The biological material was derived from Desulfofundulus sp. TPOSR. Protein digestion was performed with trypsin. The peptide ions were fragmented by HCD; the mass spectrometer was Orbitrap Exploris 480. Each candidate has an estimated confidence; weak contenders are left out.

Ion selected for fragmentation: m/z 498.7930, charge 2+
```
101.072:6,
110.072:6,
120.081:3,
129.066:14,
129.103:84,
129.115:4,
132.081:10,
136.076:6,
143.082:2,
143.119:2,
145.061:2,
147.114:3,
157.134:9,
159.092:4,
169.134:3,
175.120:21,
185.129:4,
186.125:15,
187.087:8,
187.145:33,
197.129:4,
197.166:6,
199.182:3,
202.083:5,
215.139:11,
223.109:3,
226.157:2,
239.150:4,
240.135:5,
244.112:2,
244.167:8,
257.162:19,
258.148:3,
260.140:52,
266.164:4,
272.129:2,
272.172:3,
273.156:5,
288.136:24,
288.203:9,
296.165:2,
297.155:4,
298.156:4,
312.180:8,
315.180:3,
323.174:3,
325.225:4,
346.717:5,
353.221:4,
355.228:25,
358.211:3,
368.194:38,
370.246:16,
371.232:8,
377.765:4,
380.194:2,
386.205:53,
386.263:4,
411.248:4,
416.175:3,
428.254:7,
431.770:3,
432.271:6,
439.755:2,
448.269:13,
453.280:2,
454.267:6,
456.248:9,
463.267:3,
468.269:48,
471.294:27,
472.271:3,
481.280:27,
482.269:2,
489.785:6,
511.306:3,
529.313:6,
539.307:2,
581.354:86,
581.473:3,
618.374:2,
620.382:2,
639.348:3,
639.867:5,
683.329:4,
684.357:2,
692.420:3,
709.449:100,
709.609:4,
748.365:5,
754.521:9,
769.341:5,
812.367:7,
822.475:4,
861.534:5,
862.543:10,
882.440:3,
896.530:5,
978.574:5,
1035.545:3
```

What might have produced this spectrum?
TWKLGVHR
Match confidence: 99%
Could also be: -

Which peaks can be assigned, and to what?
175.120  y(1)
312.180  y(2)
411.248  y(3)
468.269  y(4)
581.354  y(5)
709.449  y(6)
355.228  y(6)++
448.269  y(7)++
288.136  b(2)
529.313  b(4)
692.420  y(6)-NH3
346.717  y(6)-NH3++
439.755  y(7)-NH3++
511.306  b(4)-H2O
260.140  a(2)
489.785  p-H2O++
110.072  imm H
129.115  imm R
159.092  imm W

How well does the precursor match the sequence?
The theoretical m/z is 498.7905, which gives an error of +5.0 ppm.

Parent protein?
Carbon monoxide dehydrogenase (cooS, A0A6N7IVE0, Desulfofundulus thermobenzoicus), residues 654 to 661; the same sequence is also encoded elsewhere (other genes: 2).

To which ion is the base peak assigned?
Peak at m/z 709.449, assigned y(6): the last 6 residues (KLGVHR), charge 1+.